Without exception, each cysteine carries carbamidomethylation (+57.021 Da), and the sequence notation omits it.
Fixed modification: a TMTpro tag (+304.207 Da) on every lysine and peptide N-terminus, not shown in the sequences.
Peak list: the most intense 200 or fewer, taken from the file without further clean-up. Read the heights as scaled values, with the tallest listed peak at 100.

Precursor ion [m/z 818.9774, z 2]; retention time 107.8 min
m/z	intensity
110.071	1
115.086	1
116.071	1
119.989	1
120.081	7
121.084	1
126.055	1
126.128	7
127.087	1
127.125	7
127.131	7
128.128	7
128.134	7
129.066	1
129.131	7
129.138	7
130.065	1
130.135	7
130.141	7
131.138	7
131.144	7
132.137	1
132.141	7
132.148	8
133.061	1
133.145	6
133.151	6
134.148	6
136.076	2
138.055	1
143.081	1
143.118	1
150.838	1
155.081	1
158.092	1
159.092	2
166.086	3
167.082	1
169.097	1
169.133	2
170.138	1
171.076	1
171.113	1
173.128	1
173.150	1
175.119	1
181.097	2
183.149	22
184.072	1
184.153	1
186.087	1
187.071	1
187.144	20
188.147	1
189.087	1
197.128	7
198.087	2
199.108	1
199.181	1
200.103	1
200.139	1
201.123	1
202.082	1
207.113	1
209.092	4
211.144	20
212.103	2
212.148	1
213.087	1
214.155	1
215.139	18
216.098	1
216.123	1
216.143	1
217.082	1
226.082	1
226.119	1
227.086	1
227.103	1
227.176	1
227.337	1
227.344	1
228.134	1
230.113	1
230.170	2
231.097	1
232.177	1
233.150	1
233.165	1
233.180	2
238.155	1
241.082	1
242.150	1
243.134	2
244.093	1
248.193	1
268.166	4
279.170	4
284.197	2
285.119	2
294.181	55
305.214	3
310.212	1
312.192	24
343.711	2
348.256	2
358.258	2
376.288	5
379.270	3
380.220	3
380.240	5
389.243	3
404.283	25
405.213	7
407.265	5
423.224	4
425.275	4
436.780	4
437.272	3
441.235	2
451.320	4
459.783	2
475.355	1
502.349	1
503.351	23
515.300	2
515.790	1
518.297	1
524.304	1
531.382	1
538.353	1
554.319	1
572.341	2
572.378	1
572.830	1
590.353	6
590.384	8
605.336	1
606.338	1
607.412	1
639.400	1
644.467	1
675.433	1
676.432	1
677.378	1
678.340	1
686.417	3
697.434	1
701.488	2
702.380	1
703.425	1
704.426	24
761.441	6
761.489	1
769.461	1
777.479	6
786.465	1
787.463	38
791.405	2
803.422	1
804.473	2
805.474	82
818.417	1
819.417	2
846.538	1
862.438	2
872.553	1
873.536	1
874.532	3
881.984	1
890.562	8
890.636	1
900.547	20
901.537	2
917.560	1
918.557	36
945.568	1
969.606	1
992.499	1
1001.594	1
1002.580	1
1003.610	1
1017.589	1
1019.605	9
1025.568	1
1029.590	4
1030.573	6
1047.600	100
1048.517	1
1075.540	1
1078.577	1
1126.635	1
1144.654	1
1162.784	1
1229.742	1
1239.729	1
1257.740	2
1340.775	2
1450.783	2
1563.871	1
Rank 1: VVSNTIEPLTLF (prob. 99%)
Calculated mass: 1635.9408 Da
Precursor mass error: -0.3 ppm
Explained intensity: 83%
Backbone bonds with an ion: 11 of 11
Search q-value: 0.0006
Specificity: one end was not made by the enzyme
Residues whose order the peaks leave open: none
Interpreted peaks: 166.086 is y1+; 279.170 is y2+; 380.220 is y3+; 590.353 is y5+; 404.283 is b1+; 503.351 is b2+; 590.384 is b3+; 704.426 is b4+; 805.474 is b5+; 918.557 is b6+; 1047.600 is b7+; 1144.654 is b8+; 1257.740 is b9+; 572.341 is y5-H2O+; 572.378 is b3-H2O+; 686.417 is b4-H2O+; 787.463 is b5-H2O+; 900.547 is b6-H2O+; 901.537 is b6-NH3+; 1029.590 is b7-H2O+; 1030.573 is b7-NH3+; 1126.635 is b8-H2O+; 1239.729 is b9-H2O+; 1340.775 is b10-H2O+; 376.288 is a1+; 475.355 is a2+; 676.432 is a4+; 777.479 is a5+; 890.562 is a6+; 1019.605 is a7+; 1229.742 is a9+; 183.149 is internal PL-CO; 184.072 is internal SN-H2O; 187.144 is internal TI-CO; 197.128 is internal TI-H2O; 198.087 is internal NT-H2O; 199.108 is internal EP-CO; 202.082 is internal SN; 209.092 is internal EP-H2O; 211.144 is internal PL; 215.139 is internal TI; 216.098 is internal NT; 227.103 is internal EP; 243.134 is internal IE; 294.181 is internal PLT-H2O; 312.192 is internal PLT; 425.275 is internal PLTL; 441.235 is internal TIEP; 120.081 is imm F; 305.214 is intact tag; 126.128 is reporter ion; 127.125 is reporter ion; 127.131 is reporter ion; 128.128 is reporter ion; 128.134 is reporter ion; 129.131 is reporter ion; 129.138 is reporter ion; 130.135 is reporter ion; 130.141 is reporter ion; 131.138 is reporter ion; 131.144 is reporter ion; 132.137 is reporter ion; 132.141 is reporter ion; 132.148 is reporter ion; 133.145 is reporter ion; 133.151 is reporter ion; 134.148 is reporter ion; 121.084 is imm F isotope; 184.153 is internal PL-CO isotope; 188.147 is internal TI-CO isotope; 212.148 is internal PL isotope; 216.143 is internal TI isotope

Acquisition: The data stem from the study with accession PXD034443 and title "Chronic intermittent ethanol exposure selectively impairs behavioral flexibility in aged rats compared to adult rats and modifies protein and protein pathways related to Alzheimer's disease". The sample was prepared from Rattus norvegicus. The sample: material: hippocampus; time: young adult (8 weeks old at start); tmt mix: ethanol gavage and water gavage rats; fraction: 7. The proteins underwent trypsin digestion. Mass spectrometer used: Q Exactive HF.